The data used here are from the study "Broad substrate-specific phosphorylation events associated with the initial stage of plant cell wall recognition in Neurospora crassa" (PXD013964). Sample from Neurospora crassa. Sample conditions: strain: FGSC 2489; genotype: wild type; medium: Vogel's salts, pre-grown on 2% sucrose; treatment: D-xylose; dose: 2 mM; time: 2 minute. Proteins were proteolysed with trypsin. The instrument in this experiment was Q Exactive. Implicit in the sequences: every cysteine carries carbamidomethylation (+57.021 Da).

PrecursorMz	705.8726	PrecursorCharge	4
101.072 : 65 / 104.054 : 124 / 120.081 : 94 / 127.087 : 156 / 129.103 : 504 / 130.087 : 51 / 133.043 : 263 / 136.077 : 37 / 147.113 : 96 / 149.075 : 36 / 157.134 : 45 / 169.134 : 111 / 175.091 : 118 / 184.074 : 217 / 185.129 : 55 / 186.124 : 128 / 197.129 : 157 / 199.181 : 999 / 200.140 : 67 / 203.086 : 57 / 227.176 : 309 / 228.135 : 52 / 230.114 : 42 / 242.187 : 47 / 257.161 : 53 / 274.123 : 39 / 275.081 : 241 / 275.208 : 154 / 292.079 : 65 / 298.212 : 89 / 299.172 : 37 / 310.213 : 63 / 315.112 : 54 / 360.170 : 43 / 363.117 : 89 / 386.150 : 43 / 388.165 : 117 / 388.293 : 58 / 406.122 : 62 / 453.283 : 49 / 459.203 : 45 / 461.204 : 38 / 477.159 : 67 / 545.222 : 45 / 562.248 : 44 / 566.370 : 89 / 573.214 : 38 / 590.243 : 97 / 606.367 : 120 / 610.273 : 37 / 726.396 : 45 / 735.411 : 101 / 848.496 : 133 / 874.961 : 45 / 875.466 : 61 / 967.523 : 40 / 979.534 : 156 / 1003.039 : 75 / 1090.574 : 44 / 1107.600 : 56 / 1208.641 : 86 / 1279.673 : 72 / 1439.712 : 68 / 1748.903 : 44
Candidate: unknown
Measured neutral mass: 2819.461 Da